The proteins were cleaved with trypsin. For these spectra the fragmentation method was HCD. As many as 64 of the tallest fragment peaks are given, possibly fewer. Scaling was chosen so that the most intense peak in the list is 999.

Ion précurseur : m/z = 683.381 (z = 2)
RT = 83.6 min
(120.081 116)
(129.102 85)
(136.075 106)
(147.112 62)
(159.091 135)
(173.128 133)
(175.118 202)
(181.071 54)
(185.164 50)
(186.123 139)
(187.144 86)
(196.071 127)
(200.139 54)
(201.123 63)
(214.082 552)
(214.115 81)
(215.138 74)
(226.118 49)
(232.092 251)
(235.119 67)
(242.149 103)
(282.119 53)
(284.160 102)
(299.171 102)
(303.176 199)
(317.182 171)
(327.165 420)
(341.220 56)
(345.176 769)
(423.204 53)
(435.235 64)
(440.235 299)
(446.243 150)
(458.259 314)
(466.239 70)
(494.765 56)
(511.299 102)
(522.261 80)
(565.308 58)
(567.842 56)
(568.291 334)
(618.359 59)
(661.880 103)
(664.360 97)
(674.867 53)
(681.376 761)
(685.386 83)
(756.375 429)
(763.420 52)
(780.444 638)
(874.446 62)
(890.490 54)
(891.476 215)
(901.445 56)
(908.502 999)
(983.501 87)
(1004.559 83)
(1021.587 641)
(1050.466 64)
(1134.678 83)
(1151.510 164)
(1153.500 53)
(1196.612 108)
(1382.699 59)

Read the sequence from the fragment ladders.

For the precursor at m/z 683.381 in charge state 2+, the neutral mass is 1364.747 Da.

y ions in order from the C-terminus, measured from water plus a proton (19.018):
y1 175.118: +156.100 = R
y2 303.176: +128.058 = Q
y3 440.235: +137.059 = H
y4 568.291: +128.056 = Q
y5 681.376: +113.085 = L/I
y6 780.444: +99.068 = V
y7 908.502: +128.058 = Q
y8 1021.587: +113.085 = L/I
y9 1134.678: +113.091 = L/I
Beyond the last y ion, up to the whole peptide (MH+): 231.08 = perhaps A + C(+57.02) (order unknown)

Starting from a proton (1.007), the b series reads from the N-terminus:
b2 232.092: +231.085 = perhaps A + C(+57.02) (order unknown)
b3 345.176: +113.084 = L/I
b4 458.259: +113.083 = L/I
b6 685.386: +227.127 = perhaps A + R, or L/I + N, or Q + V (order unknown)

So far the sequence reads (231.085 Da)LLQVLQHQR, with masses in place of the unread parts. Any L could be I.

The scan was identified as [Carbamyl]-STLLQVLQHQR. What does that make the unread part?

Gap 231.085 -> [Carbamyl]-ST (231.086)
Peptide mass: 1364.752 Da (calculated).

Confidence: 99%
Labelled peaks: y7 908.502; b3 345.176; y5 681.376; y8 1021.587; y6 780.444; b2-H2O 214.082; b3-H2O 327.165; y4 568.291; b4 458.259; y3 440.235; b2 232.092; y7-NH3 891.476; y1 175.118; y2 303.176; a3 317.182; y7-NH3++ 446.243; internal LQ 242.149; y8++ 511.299; internal TL-CO 187.144; b6 685.386; y9 1134.678; y8-NH3 1004.559; internal TL 215.138; y10++ 618.359; internal LQV 341.220; y9++ 567.842; y3-NH3 423.204; p-NH3++ 674.867; y6-NH3 763.420